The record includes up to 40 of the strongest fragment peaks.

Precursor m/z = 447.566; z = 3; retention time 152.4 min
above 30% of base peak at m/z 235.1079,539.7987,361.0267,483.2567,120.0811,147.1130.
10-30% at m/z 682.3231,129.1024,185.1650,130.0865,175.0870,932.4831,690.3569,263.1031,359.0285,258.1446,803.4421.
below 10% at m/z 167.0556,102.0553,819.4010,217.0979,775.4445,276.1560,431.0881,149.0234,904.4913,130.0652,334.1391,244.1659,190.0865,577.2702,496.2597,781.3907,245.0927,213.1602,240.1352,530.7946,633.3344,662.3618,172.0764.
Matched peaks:
| m/z | ion |
|---|---|
| 102.0553 | immonium E |
| 120.0811 | immonium F |
| 129.1024 | y(1)-H2O |
| 130.0865 | y(1)-NH3 |
| 147.1130 | y(1) |
| 235.1079 | a(2) |
| 245.0927 | b(2)-H2O |
| 258.1446 | y(2)-H2O |
| 263.1031 | b(2) |
| 276.1560 | y(2) |
| 334.1391 | internal FEG |
| 483.2567 | y(8)(2+) |
| 530.7946 | y(9)-H2O(2+) |
| 539.7987 | y(9)(2+) |
Best candidate: DFISRFEGLEK
P(correct): 0.90
Molecular formula: C61H93N15O19
Neutral mass: 1339.676 Da
Stretches of unproven order: D1-F2, S4-L9

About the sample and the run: The sample was obtained from Homo sapiens. Conditions of this sample: method: Q Exactive, LC-MS/MS. The proteins had been digested by trypsin. MS/MS fragmentation: HCD.